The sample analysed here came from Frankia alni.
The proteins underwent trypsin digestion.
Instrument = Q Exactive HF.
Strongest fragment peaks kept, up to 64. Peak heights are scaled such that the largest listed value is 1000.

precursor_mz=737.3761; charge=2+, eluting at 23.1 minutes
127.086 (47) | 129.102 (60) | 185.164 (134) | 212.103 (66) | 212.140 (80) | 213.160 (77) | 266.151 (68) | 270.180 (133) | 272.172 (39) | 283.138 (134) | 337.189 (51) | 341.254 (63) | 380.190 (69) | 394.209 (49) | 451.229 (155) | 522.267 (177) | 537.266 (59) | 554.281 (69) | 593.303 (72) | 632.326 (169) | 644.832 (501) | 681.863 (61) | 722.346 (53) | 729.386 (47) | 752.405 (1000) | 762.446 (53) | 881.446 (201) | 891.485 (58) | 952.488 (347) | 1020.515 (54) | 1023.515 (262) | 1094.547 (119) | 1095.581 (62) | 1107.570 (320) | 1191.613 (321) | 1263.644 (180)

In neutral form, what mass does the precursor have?
From (m/z − 1.00728) × 2 we get 1472.738 Da.

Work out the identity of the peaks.
y8 752.405
y14^2 644.832
y10 952.488
y13 1191.613
y11 1023.515
y9 881.446
b7 522.267
b6 451.229
b4 283.138
y12 1094.547
b8 593.303
b5 380.190
int. PPA 266.151
int. GGP 212.103
int. PPAAAE 537.266
b9 722.346
int. PPAA 337.189
y2 272.172

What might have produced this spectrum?
AGGPPAAAEPPSAGAPR
Probability correct: 99%

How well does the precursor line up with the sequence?
The computed m/z is 737.3759; the error is therefore +0.3 ppm.

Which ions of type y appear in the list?
y2, y8, y9, y10, y11, y12, y13 and y14.